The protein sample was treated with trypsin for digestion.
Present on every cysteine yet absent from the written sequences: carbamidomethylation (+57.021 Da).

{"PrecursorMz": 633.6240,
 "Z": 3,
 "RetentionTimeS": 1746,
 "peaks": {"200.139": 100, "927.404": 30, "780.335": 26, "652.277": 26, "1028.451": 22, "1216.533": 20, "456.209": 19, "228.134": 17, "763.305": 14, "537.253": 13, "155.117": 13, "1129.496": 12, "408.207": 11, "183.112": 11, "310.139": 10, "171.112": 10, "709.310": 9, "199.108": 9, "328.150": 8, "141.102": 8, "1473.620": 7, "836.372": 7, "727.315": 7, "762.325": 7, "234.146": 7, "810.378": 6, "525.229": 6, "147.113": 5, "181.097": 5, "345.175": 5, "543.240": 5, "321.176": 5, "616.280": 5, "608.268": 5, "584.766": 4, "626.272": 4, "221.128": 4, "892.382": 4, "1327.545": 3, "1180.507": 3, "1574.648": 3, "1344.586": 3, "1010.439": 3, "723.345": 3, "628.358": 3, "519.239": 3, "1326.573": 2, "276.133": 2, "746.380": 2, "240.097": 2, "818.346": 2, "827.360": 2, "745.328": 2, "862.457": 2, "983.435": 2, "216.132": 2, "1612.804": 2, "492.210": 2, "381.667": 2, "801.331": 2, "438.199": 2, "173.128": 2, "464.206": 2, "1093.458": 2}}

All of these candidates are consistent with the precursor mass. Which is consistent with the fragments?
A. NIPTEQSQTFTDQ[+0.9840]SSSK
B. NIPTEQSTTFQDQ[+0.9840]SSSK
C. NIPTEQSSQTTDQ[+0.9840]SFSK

NIPTEQSTTFQDQ[+0.9840]SSSK (B).

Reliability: 99%
Peak assignments: 200.139 [a(2)], 927.404 [y(8)], 780.335 [y(7)], 652.277 [y(6)], 1028.451 [y(9)], 1216.533 [y(11)], 456.209 [int(PTEQ)], 228.134 [b(2)], 763.305 [y(7)-NH3], 537.253 [y(5)], 1129.496 [y(10)], 408.207 [y(4)], 310.139 [int(PTE-H2O)], 171.112 [int(PT-CO)], 199.108 [int(PT)], 328.150 [int(PTE)], 1473.620 [y(13)], 836.372 [y(15)^2+], 762.325 [y(7)-H2O], 234.146 [y(2)], 147.113 [y(1)], 181.097 [int(PT-H2O)], 543.240 [int(PTEQS)], 321.176 [y(3)], 1344.586 [y(12)], 1010.439 [y(9)-H2O], 519.239 [y(5)-H2O], 1326.573 [y(12)-H2O], 276.133 [int(FQ)], 827.360 [y(15)-H2O^2+], 216.132 [y(2)-H2O], 492.210 [int(TFQD)], 381.667 [y(7)-H2O^2+], 464.206 [y(8)^2+]